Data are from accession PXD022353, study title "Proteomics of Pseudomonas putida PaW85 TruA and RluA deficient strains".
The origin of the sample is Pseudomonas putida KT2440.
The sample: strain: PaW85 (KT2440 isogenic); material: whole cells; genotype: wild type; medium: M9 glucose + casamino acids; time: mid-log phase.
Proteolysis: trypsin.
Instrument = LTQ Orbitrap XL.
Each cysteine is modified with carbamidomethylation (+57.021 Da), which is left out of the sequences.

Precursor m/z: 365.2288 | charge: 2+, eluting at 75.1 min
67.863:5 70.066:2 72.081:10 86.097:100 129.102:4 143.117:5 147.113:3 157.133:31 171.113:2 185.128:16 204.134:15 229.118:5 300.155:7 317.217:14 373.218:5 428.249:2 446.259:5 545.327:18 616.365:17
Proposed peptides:
#1 LAVEIGK	50%
#2 LAVELGK	50%
The I/L forms fit the peaks equally well.
Precursor neutral mass: 728.443 Da
Assigned peaks for the leading candidate: V immonium = 72.081, L/I immonium = 86.097, y1-H2O = 129.102, internal AV-CO = 143.117, y1 = 147.113, a2 = 157.133, internal AV = 171.113, b2 = 185.128, y2 = 204.134, internal VE = 229.118, internal AVE = 300.155, y3 = 317.217, y4-H2O = 428.249, y4 = 446.259, y5 = 545.327, y6 = 616.365